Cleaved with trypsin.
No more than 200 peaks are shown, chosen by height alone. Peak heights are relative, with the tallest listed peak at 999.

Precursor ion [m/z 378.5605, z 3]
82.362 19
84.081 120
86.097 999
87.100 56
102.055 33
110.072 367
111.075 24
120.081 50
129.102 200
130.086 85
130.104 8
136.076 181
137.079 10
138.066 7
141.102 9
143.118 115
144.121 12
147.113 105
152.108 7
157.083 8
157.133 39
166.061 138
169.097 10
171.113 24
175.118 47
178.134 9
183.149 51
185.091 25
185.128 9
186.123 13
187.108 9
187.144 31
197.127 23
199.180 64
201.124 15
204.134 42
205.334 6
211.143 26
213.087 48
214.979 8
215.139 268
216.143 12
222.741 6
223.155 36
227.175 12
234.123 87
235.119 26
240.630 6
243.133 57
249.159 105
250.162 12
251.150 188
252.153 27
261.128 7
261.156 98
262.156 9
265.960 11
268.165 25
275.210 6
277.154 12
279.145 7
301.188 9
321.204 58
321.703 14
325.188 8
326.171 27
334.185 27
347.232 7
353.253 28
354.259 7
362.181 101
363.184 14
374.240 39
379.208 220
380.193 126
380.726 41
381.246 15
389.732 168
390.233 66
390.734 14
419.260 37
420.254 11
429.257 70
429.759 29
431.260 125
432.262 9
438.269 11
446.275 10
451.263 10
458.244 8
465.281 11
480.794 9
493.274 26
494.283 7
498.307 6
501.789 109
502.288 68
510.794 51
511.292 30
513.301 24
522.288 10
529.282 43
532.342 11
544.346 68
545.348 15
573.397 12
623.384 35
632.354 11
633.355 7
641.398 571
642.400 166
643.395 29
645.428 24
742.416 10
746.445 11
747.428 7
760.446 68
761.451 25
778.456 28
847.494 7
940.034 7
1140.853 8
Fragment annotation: y1 = 147.11 | y2 = 204.13 | y3 = 261.16 | y4 = 374.24 | y5 = 431.26 | y6 = 544.35 | y7 = 641.40 | y7²⁺ = 321.20 | y8 = 778.46 | y8²⁺ = 389.73 | y9²⁺ = 446.28 | y10²⁺ = 510.79 | b2 = 243.13 | b4 = 493.27 | b7²⁺ = 380.73 | y1-H2O = 129.10 | y1-NH3 = 130.09 | y2-H2O = 186.12 | y2-NH3 = 187.11 | y10-H2O²⁺ = 501.79 | b7-H2O = 742.42 | a2 = 215.14 | a4 = 465.28 | LG-CO internal = 143.12 | LG internal = 171.11 | PL-CO internal = 183.15 | PL internal = 211.14 | IH-CO internal = 223.16 | HP internal = 235.12 | IH internal = 251.15 | PLG internal = 268.17 | EIH-H2O internal = 362.18 | EIH internal = 380.19 | PLGIG internal = 438.27 | imm(K-NH3) = 84.08 | imm(L/I) = 86.10 | imm(E) = 102.06 | imm(H) = 110.07 | imm(L/I) iso1 = 87.10 | imm(H) iso1 = 111.08 | y1-H2O iso1 = 130.10 | LG-CO internal iso1 = 144.12 | a2 iso1 = 216.14 | IH internal iso1 = 252.15 | y3 iso1 = 262.16 | y7²⁺ iso1 = 321.70 | EIH-H2O internal iso1 = 363.18 | y8²⁺ iso1 = 390.23 | y8²⁺ iso2 = 390.73 | y5 iso1 = 432.26 | y10-H2O²⁺ iso1 = 502.29 | y10²⁺ iso1 = 511.29 | y6 iso1 = 545.35 | y7 iso1 = 642.40
Likeliest peptide: LEIHPLGIGGK
How sure: secure, 99%
Mods: none; Molecular formula: C52H88N14O14; Bonds covered: 10 of 10; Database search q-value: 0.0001; Observed mass: 1132.660 Da; Stretches of unproven order: none